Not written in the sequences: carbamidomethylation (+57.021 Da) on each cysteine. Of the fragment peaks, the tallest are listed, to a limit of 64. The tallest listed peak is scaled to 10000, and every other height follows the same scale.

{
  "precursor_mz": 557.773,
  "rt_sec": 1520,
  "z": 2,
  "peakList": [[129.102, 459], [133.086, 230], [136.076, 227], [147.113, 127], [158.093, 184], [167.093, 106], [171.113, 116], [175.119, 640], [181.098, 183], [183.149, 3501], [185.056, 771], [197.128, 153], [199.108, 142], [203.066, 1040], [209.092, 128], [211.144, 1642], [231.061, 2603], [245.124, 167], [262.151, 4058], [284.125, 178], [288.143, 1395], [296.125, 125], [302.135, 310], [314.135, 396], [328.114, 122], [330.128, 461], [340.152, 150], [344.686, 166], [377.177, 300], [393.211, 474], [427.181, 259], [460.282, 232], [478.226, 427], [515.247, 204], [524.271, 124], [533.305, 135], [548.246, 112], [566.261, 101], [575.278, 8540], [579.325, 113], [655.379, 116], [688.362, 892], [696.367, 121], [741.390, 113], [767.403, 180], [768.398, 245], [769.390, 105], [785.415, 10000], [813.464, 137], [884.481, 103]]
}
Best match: N[+0.9840]DVPLPTDSR (near certain)
Molecular formula: C46H75N13O19; Intensity explained: 90%; Bond coverage: 8 of 9; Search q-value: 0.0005; Source protein: Junctional adhesion molecule C (JAM3, Q9BX67); Protein positions: 176-185; Protein's organism: Homo sapiens; Precursor neutral mass: 1113.531 Da
Fragment assignments: 175.12 (y1) | 262.15 (y2) | 377.18 (y3) | 478.23 (y4) | 575.28 (y5) | 288.14 (y5^2+) | 688.36 (y6) | 344.69 (y6^2+) | 785.42 (y7) | 393.21 (y7^2+) | 884.48 (y8) | 231.06 (b2) | 330.13 (b3) | 427.18 (b4) | 158.09 (y1-NH3) | 245.12 (y2-NH3) | 767.40 (y7-H2O) | 203.07 (a2) | 302.14 (a3) | 171.11 (internal PT-CO) | 181.10 (internal PT-H2O) | 183.15 (internal PL-CO) | 197.13 (internal VP) | 199.11 (internal PT) | 211.14 (internal PL) | 296.13 (internal PTD-H2O) | 314.14 (internal PTD) | 524.27 (internal PLPTD)

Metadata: Origin (species): Homo sapiens. The sample: material: lens fiber cells; extract: urea-insoluble fraction. Peptides were produced with trypsin as the protease. Peptides were fragmented with HCD and the spectra were recorded on Q Exactive.